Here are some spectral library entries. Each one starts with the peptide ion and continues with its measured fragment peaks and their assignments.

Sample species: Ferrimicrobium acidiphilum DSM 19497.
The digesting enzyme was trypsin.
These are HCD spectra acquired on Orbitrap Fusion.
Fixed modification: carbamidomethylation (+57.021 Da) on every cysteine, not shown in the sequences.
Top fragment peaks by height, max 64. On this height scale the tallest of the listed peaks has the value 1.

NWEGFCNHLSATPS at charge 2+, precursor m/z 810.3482
136.076 / 0.074; 143.118 / 0.060;
171.112 / 0.088; 173.382 / 0.069;
203.103 / 0.627 y2; 219.149 / 0.099;
234.145 / 0.073; 273.135 / 0.273 a2;
284.104 / 0.087 b2-NH3; 301.129 / 0.165 b2;
318.182 / 0.408; 333.214 / 0.131;
404.059 / 0.203; 417.248 / 0.066;
430.174 / 0.052 b3; 458.251 / 0.059;
506.099 / 0.114; 524.708 / 0.067;
562.165 / 0.166; 573.746 / 0.099;
601.179 / 0.052; 602.306 / 0.163;
619.186 / 0.183; 626.365 / 0.096;
707.849 / 0.152; 731.343 / 0.104;
739.849 / 0.587; 758.834 / 0.078;
759.346 / 0.059; 774.131 / 0.073;
774.463 / 0.141; 774.801 / 0.072;
789.421 / 0.083; 858.357 / 0.065;
869.386 / 0.066; 873.416 / 0.063;
887.410 / 0.082; 902.441 / 0.062;
904.475 / 0.062; 921.461 / 0.071;
925.431 / 0.062; 934.444 / 0.063;
945.401 / 0.066; 968.413 / 0.062 y9-H2O;
1001.518 / 0.152; 1002.495 / 0.067;
1017.451 / 0.071; 1045.400 / 0.059 b8;
1066.530 / 0.078; 1117.474 / 0.098;
1149.473 / 0.071; 1158.475 / 0.179 b9;
1190.521 / 0.119 y11; 1203.603 / 1.000;
1245.518 / 0.063 b10; 1284.579 / 0.055;
1301.563 / 0.063 y12-H2O; 1302.664 / 0.103;
1316.555 / 0.111 b11; 1319.571 / 0.114 y12;
1341.635 / 0.080; 1399.599 / 0.161 b12-H2O;
1417.600 / 0.196 b12; 1479.681 / 0.083
Match probability: 99%